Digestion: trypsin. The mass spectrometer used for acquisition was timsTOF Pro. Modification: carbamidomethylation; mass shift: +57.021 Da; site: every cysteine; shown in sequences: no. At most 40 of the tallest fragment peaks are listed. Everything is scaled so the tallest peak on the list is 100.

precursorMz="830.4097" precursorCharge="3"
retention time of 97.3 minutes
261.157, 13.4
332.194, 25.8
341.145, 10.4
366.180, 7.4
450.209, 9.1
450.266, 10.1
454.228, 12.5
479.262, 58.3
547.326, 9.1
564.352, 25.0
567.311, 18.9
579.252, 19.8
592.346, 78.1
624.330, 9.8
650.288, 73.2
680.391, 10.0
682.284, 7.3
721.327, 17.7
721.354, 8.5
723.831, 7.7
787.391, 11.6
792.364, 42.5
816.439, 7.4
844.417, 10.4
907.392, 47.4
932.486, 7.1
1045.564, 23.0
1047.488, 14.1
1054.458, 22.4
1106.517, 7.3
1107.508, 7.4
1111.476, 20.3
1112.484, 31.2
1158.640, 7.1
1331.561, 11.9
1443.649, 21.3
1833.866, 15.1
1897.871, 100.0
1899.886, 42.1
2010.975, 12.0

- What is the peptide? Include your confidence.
    IFAFIPGADLIGYGFDAAAEQM(+15.99)R [0.99]

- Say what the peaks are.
  261.16 = b2, 332.19 = b3, 341.15 = PGAD internal, 366.18 = FAF internal, 450.21 = y3, 454.23 = PGADL internal, 479.26 = b4, 564.35 = a5, 567.31 = PGADLI internal, 579.25 = y4, 592.35 = b5, 650.29 = y5, 721.33 = y6, 792.36 = y7, 907.39 = y8, 932.49 = b9, 1045.56 = b10, 1054.46 = y9, 1106.52 = y21-NH3^2, 1111.48 = y10, 1158.64 = b11, 1331.56 = y12, 1833.87 = y18-CH4SO, 1897.87 = y18

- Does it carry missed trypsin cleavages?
  Count: 0.

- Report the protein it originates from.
  Complement component 6 (c6.2, A0A8C1Y0H6, Cyprinus carpio), residues 199 to 221 (other genes whose proteins hold it: 1).